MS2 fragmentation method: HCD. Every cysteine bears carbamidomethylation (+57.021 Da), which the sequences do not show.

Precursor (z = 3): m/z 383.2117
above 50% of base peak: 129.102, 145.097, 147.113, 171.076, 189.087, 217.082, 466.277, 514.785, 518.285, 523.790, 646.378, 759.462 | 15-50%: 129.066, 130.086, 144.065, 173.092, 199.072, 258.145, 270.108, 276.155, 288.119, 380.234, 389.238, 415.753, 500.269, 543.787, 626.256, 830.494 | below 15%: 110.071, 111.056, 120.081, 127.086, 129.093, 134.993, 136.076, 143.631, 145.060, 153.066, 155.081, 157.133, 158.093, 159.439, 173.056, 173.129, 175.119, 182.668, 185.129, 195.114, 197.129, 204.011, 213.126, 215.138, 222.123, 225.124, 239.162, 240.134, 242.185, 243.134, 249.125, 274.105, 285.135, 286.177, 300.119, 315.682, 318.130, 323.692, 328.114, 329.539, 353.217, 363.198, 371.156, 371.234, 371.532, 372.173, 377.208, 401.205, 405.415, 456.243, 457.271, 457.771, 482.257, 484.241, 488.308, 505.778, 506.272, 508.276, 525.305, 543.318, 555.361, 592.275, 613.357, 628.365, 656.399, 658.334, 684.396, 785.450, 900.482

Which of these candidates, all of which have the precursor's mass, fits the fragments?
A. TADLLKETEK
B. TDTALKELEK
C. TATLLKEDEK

B.

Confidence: 0.99
Assigned peaks: y1-H2O = 129.102; y1-NH3 = 130.086; TA-CO internal = 145.097; y1 = 147.113; TA-H2O internal = 155.081; AL-CO internal = 157.133; TA internal = 173.092; AL internal = 185.129; a2 = 189.087; b2-H2O = 199.072; EL-CO internal = 215.138; b2 = 217.082; EL-H2O internal = 225.124; LK internal = 242.185; EL internal = 243.134; y2-H2O = 258.145; DTA-H2O internal = 270.108; y2 = 276.155; TAL internal = 286.177; DTA internal = 288.119; b3-H2O = 300.119; b3 = 318.130; y5 2+ = 323.692; b4-H2O = 371.156; prec-H2O 3+ = 377.208; y6 2+ = 380.234; y3 = 389.238; DTAL internal = 401.205; y7 2+ = 415.753; y8-H2O 2+ = 457.271; y8 2+ = 466.277; b5-H2O = 484.241; y4-H2O = 500.269; y9-H2O 2+ = 514.785; y4 = 518.285; y9 2+ = 523.790; y5-H2O = 628.365; y5 = 646.378; y6 = 759.462; y7 = 830.494